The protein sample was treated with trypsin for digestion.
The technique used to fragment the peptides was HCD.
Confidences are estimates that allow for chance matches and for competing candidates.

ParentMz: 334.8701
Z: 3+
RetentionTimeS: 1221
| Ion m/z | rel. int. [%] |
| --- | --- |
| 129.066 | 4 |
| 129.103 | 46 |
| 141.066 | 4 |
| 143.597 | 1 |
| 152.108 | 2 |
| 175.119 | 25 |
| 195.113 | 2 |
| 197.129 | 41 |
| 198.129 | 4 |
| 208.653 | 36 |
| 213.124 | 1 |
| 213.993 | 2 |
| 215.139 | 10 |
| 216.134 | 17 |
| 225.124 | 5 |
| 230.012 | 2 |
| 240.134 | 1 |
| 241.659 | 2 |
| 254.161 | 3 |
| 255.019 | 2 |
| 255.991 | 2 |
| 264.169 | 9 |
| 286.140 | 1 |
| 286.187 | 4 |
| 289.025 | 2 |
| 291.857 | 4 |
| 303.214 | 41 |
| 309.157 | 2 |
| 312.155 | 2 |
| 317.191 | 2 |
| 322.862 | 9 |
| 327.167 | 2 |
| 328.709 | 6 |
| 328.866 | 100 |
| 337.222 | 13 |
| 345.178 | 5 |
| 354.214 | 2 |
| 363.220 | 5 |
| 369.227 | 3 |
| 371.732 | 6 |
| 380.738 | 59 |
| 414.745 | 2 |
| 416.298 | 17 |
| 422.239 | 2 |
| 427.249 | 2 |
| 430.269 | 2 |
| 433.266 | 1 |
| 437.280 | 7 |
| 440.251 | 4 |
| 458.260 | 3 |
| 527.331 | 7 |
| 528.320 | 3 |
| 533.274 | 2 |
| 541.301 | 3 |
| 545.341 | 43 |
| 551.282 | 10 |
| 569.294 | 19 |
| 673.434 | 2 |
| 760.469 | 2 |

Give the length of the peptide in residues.
Number of residues: 8.

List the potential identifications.
ELSKEIKR
Estimated probability: 99%
Competing matches: nothing close

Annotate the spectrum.
y2-NH3^2+ 143.597
y2^2+ 152.108
y1 175.119
y3^2+ 208.653
a2 215.139
SK internal 216.134
b2-H2O 225.124
y6^3+ 254.161
y4-H2O^2+ 264.169
y2-NH3 286.187
y7^3+ 291.857
y2 303.214
b3-H2O 312.155
SKE-H2O internal 327.167
y5-NH3^2+ 328.709
parent-H2O^3+ 328.866
y5^2+ 337.222
SKE internal 345.178
y6-H2O^2+ 371.732
y6^2+ 380.738
b7^2+ 414.745
y3 416.298
a4 430.269
y7^2+ 437.280
b4-H2O 440.251
b4 458.260
y4-H2O 527.331
y4-NH3 528.320
y4 545.341
b5-H2O 569.294
y5 673.434
y6 760.469